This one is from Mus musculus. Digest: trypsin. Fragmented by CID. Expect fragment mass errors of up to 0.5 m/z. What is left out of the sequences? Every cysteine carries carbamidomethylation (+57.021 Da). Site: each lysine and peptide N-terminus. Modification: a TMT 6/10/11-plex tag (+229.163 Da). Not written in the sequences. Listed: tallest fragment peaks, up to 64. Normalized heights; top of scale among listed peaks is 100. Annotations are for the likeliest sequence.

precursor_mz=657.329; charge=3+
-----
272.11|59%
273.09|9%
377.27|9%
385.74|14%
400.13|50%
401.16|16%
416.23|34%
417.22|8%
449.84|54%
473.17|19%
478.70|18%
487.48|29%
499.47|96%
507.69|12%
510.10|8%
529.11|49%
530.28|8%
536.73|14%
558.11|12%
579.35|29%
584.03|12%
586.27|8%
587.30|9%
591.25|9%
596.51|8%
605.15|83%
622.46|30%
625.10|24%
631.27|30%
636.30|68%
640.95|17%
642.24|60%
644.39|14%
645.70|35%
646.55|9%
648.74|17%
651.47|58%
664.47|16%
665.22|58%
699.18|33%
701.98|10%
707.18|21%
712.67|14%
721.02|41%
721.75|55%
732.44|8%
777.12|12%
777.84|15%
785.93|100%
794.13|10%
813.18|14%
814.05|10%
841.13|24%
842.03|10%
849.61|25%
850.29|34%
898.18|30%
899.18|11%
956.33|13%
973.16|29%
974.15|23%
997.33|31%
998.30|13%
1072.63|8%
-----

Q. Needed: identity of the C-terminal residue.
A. Residue: arginine (R).

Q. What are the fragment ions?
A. y2 = 272.11, y3 = 400.13, y3 13C = 401.16, b1 = 416.23, b1 13C = 417.22, y8^2+ = 487.48, y4 = 529.11, y4 13C = 530.28, y9^2+ = 536.73, b7^2+ = 579.35, y5-NH3 = 625.10, b8^2+ = 636.30, y5 = 642.24, p-H2O^3+ = 651.47, y11^2+ or b9^2+ = 665.22, y6 = 699.18, b10^2+ = 721.75, y13^2+ = 777.84, b11^2+ = 785.93, y7 = 813.18, b12^2+ = 850.29, b5 or b13^2+ = 898.18, y8 = 973.16, b6 = 997.33, b6 13C = 998.30

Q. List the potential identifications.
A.
* WPQEQVCNGLEQPR (prob. 0.99)